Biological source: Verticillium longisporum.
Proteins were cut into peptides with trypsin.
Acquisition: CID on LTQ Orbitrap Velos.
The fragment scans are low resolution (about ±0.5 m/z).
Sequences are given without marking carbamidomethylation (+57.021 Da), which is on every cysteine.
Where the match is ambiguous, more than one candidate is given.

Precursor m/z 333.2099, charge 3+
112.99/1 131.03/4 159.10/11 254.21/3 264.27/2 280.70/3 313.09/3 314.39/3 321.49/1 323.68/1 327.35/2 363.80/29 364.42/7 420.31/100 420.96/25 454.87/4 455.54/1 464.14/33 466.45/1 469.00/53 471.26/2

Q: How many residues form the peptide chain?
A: Peptide length = 9 residues.

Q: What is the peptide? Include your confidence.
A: ASIVRPNIK (0.99)

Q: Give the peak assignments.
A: 420.31 [y7 2+], 464.14 [y8 2+], 363.80 [y6 2+], 159.10 [b2], 454.87 [y8-H2O 2+], 314.39 [y5 2+], 280.70 [y7 3+], 313.09 [b6 2+], 254.21 [b3-H2O], 471.26 [y4]

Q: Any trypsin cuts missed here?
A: None present.

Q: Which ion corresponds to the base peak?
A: m/z 420.31, ion y7 2+, the last 7 residues (IVRPNIK), charge 2+.

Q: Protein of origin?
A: galacturonan 1,4-alpha-galacturonidase (BN1723_010425, A0A0G4KXY9), residues 28 to 36 (other genes whose proteins hold it: 3).

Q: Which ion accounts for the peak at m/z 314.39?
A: The ion y5 2+ gives the peak at m/z 314.39; it corresponds to the last 5 residues (RPNIK), charge 2+.